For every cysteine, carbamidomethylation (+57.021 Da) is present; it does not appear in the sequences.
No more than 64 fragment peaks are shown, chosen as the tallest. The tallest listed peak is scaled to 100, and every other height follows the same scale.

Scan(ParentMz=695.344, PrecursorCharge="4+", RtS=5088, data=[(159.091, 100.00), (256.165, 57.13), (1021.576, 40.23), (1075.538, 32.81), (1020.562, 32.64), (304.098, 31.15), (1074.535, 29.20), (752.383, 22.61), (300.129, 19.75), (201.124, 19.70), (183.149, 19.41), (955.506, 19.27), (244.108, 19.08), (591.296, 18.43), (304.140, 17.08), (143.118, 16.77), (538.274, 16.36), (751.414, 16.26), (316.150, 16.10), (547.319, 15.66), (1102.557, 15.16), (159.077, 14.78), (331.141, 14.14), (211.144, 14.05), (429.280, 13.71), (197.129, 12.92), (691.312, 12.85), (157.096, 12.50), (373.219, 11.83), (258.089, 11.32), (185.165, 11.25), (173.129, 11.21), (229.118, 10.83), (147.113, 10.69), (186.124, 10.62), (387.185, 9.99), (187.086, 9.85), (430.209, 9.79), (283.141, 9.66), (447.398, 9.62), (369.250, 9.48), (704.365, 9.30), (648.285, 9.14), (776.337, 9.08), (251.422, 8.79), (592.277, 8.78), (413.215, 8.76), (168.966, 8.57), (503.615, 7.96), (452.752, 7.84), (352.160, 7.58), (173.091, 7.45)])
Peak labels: y(1) 147.113 | b(2) 157.096 | immonium W 159.091 | int. SLD 316.150 | int. GWS 331.141 | int. ASLD 387.185 | b(4) 430.209 | y(6) 547.319 | b(6) 648.285 | y(8) 751.414 | y(15) 2+ 752.383 | b(7) 776.337 | y(10) 955.506 | y(11) 1102.557
Shortlist:
1. VGWSSMQASLDLGTDKFGFGFGGTGKK	strong, 90%
Elemental formula: C125H188N32O38S
Calculated monoisotopic mass: 2777.3483 Da
Explained intensity: 31%
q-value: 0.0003
Precursor neutral mass: 2777.347 Da
Residues the ladder does not order: V1-G2, W3-S4, S5-M6, A8-L12, G13-K16, G18-F19, G20-F21, G22-K26

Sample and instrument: The sample originates from Bos taurus. Recorded for this sample: material: anterior pituitary; time: 21 weeks of age. Protease used: trypsin. The fragmentation method was HCD, and the measurements were made on Q Exactive HF.